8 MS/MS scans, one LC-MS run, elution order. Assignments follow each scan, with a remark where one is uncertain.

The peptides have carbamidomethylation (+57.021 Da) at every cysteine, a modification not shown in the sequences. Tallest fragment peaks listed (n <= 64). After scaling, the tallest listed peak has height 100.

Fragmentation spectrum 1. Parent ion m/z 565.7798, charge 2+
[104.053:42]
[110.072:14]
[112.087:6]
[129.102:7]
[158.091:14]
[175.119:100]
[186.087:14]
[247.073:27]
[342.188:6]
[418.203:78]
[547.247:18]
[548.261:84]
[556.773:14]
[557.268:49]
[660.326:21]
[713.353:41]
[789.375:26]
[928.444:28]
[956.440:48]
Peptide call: GQRELEGGER
Confidence: 0.99
Share of listed intensity explained: 73%; Cleavages seen: 6 of 9; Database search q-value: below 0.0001; Taxon: Pseudomonas putida; Order not shown by the fragments: G1-Q2, G7-E9
Ions assigned: y1 175.119, y4 418.203, y5 547.247, y6 660.326, y7 789.375, b2 186.087, b3 342.188, b6 713.353, b9 956.440, y8-NH3 928.444, a2 158.091, parent-H2O++ 556.773, parent-NH3++ 557.268, immonium R-NH3 112.087

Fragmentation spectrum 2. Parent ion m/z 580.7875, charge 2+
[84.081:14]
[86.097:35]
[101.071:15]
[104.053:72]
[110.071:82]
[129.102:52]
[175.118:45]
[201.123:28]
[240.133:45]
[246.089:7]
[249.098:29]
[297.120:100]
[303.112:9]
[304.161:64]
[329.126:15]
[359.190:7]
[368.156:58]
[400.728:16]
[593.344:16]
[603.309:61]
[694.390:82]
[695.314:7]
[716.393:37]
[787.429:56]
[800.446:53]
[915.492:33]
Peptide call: MNGAAIAIDER
Confidence: 0.99
Share of listed intensity explained: 40%; Cleavages seen: 7 of 10; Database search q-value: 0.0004; Order not shown by the fragments: M1-N2, A7-D9
Ions assigned: y1 175.118, y2 304.161, y5 603.309, y6 716.393, y7 787.429, y9 915.492, b2 246.089, b3 303.112, immonium L/I 86.097, immonium M 104.053

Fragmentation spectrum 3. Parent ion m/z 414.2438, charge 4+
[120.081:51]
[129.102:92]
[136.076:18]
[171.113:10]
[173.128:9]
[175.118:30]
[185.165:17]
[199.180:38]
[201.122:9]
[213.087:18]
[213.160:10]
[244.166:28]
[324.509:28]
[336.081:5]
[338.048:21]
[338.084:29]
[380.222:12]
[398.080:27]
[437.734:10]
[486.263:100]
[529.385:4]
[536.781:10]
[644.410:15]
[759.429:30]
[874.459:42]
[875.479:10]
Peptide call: LKQLVTPDDDLLKR
Confidence: 0.99
Share of listed intensity explained: 51%; Cleavages seen: 7 of 13; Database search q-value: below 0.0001; Taxon: Pseudomonas putida; Order not shown by the fragments: L1-V5, L11-K13
Ions assigned: y1 175.118, y4 529.385, y5 644.410, y6 759.429, y6++ 380.222, y7 874.459, y7++ 437.734, y8++ 486.263, y8+++ 324.509, y9++ 536.781, int VT-CO 173.128, int LV-CO 185.165, int VT 201.122, int PD 213.087, int LV 213.160

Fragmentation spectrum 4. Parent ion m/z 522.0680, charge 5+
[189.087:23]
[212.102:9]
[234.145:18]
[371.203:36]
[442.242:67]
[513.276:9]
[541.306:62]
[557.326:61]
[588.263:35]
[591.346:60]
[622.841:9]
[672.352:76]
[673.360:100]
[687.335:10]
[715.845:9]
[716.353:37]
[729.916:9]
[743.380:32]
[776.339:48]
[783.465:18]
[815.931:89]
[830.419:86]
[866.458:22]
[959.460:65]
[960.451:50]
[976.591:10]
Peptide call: STGDKTADVTGDLTMHGVTKPVTFK
Confidence: 0.90
Share of listed intensity explained: 41%; Cleavages seen: 10 of 24; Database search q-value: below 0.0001; Taxon: Pseudomonas putida; Order not shown by the fragments: S1-T2, G3-D8, G11-D12, G17-K20, P21-K25
Ions assigned: y5 591.346, y9 976.591, y10++ 557.326, y11++ 622.841, y12++ 673.360, y13++ 729.916, y15++ 815.931, y16++ 866.458, b2 189.087, b8 776.339

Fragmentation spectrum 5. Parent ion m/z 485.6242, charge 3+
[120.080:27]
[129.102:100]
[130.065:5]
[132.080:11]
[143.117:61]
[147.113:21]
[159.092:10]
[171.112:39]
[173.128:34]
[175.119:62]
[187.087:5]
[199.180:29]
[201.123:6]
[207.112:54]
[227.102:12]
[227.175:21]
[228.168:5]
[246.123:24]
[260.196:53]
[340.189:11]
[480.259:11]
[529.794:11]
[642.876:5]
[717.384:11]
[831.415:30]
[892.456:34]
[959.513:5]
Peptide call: VALIVKAEAVAGADK
Confidence: 0.90
Share of listed intensity explained: 41%; Cleavages seen: 5 of 14; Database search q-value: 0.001; Taxon: Pseudomonas putida; Order not shown by the fragments: V1-A2, A7-D14
Ions assigned: y1 147.113, y9 831.415, y10 959.513, y10++ 480.259, y11++ 529.794, y13++ 642.876, b2 171.112, y1-H2O 129.102, y4-NH3++ 187.087, a2 143.117

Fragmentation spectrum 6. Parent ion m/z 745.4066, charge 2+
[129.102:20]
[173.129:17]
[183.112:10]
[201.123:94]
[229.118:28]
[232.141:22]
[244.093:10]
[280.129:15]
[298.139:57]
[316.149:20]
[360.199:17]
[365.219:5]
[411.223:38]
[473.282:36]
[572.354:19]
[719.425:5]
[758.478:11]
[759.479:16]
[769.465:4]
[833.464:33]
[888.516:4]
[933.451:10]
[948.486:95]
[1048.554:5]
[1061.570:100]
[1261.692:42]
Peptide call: EVSIIDNFVLQGR
Confidence: 0.99
Share of listed intensity explained: 82%; Cleavages seen: 10 of 12; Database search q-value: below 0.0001; Taxon: Pseudomonas putida; Order not shown by the fragments: E1-V2, G12-R13
Ions assigned: y2 232.141, y3 360.199, y4 473.282, y5 572.354, y6 719.425, y7 833.464, y8 948.486, y9 1061.570, y11 1261.692, b2 229.118, b3 316.149, b3-H2O 298.139, b4-H2O 411.223, a2 201.123

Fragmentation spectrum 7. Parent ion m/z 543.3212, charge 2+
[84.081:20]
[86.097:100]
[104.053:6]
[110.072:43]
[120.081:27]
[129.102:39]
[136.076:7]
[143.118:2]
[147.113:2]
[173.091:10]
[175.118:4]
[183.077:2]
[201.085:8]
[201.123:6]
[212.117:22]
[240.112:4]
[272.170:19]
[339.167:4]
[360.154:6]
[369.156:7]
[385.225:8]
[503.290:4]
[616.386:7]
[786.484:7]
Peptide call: EAVGILGWLK
Confidence: 0.99
Share of listed intensity explained: 56%; Cleavages seen: 5 of 9; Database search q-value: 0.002; Taxon: Pseudomonas putida; Order not shown by the fragments: E1-A2, G4-I5, G7-L9
Ions assigned: y1 147.113, y4 503.290, y5 616.386, y7 786.484, b2 201.085, y1-H2O 129.102, b2-H2O 183.077, b4-H2O 339.167, a2 173.091, immonium K-NH3 84.081, immonium L/I 86.097

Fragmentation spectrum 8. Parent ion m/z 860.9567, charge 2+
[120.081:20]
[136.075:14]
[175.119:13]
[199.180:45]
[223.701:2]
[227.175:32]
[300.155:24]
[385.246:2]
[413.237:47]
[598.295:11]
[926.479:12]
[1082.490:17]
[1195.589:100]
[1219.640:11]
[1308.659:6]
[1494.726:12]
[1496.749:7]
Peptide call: IIADLPGDYLAWFAR
Confidence: 0.30
Not ruled out: LIADLPGDYLAWFAR (confidence 0.30); ILADLPGDYLAWFAR (confidence 0.30)
The I/L forms fit the peaks equally well.
Ions assigned (best match): y1 175.119, y7 926.479, y10 1195.589, y10++ 598.295, y11 1308.659, y13 1494.726, b2 227.175, b4 413.237, a2 199.180, int IAD 300.155, immonium F 120.081, immonium Y 136.075

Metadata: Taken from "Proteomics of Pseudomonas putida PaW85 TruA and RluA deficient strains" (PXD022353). Organism of origin: Pseudomonas putida KT2440. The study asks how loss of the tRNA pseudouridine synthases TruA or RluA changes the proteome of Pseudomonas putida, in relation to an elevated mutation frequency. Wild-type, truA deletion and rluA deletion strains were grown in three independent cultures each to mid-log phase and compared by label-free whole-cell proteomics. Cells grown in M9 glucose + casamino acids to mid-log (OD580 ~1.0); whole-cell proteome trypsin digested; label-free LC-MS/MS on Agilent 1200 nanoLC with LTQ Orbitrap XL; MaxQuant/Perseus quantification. Sample details: strain: PaW85 (KT2440 isogenic); material: whole cells; genotype: rluA deletion; medium: M9 glucose + casamino acids; time: mid-log phase. Digested with trypsin. Acquisition instrument: LTQ Orbitrap XL.